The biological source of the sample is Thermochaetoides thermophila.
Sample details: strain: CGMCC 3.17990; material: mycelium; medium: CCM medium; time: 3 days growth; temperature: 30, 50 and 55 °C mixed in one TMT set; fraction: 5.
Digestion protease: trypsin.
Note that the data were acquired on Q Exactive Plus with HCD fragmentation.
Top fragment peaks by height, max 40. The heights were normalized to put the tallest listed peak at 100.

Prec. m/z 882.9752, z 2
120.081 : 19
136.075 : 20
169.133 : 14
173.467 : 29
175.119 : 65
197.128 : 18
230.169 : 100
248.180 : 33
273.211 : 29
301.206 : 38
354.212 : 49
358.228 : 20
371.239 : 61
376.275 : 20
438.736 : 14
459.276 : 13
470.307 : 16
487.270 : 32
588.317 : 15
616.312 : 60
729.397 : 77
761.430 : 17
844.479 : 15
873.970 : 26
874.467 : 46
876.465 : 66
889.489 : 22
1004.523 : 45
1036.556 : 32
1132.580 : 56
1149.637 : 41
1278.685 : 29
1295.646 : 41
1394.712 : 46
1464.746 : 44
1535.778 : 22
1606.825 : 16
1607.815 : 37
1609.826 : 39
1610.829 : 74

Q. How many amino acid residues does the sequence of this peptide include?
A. It has 13 residues.

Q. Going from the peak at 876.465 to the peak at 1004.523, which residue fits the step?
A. Gap 128.058: glutamine (Q), residue mass 128.059.

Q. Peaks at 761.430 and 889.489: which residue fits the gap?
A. Gap 128.059: glutamine (Q), residue mass 128.059.

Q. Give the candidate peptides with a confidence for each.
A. (tmt)-AGEELFQQYVPVR (prob. 0.99)

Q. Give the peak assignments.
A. 120.08 [Imm-F], 136.08 [Imm-Y], 169.13 [internal VP-CO], 175.12 [y1+], 197.13 [internal VP], 230.17 [whole tag], 273.21 [a1+], 301.21 [b1+], 354.21 [y3-NH3+], 358.23 [b2+], 371.24 [y3+], 459.28 [a3+], 470.31 [y4+], 487.27 [b3+], 588.32 [a4+], 616.31 [b4+], 729.40 [b5+], 761.43 [y6+], 873.97 [parent-H2O++], 874.47 [parent-NH3++], 876.47 [b6+], 889.49 [y7+], 1004.52 [b7+], 1036.56 [y8+], 1132.58 [b8+], 1149.64 [y9+], 1278.69 [y10+], 1295.65 [b9+], 1394.71 [b10+], 1464.75 [y12+]